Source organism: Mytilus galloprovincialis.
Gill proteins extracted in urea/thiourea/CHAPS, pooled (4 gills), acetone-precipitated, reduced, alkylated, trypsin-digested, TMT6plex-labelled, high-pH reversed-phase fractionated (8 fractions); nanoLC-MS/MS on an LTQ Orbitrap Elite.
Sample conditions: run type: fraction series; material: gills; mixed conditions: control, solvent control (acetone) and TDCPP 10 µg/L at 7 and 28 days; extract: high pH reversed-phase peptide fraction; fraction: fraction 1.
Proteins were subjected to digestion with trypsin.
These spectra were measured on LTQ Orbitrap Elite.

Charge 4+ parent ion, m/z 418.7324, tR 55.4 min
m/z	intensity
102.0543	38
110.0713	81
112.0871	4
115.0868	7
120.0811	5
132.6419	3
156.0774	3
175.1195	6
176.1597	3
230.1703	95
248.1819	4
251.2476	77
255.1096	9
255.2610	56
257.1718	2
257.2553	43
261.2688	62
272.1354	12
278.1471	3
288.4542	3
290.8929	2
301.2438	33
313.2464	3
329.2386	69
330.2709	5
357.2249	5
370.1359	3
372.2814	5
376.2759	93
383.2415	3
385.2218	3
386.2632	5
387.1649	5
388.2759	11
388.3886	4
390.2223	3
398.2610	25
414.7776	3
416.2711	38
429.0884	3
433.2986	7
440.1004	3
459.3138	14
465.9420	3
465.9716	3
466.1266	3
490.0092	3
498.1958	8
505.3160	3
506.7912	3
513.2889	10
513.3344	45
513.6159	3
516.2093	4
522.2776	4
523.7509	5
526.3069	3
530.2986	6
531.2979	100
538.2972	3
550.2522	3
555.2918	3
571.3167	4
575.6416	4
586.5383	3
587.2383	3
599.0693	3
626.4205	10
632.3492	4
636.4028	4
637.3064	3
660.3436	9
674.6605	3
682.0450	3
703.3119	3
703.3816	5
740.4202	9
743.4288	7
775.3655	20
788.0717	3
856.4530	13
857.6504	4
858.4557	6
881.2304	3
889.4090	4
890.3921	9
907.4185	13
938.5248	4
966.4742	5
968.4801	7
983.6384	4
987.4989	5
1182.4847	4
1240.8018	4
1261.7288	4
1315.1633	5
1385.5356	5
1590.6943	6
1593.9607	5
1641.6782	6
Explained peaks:
376.2759: y1+
513.3344: y2+
257.1718: y2++
626.4205: y3+
506.7912: y6++
571.3167: y7++
329.2386: b1+
416.2711: b2+
531.2979: b3+
660.3436: b4+
775.3655: b5+
890.3921: b6+
523.7509: b7++
398.2610: b2-H2O+
513.2889: b3-H2O+
301.2438: a1+
388.2759: a2+
632.3492: a4+
272.1354: DR internal
385.2218: DRI internal
387.1649: DDR internal
522.2776: DRIH internal
102.0543: E immonium
110.0713: H immonium
112.0871: R-NH3 immonium
230.1703: tag ion
Call: (+229.16)-VSDEDDRIHK(+229.16) 99%
Theoretical neutral mass: 1670.8993 Da; Precursor mass error: +0.7 ppm; Share of listed intensity explained: 57%; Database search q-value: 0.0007; From protein: Trichohyalin-plectin-homology domain-containing protein (MGAL_10B032297, A0A8B6CA14); Neutral mass: 1670.900 Da; Residues the ladder does not order: none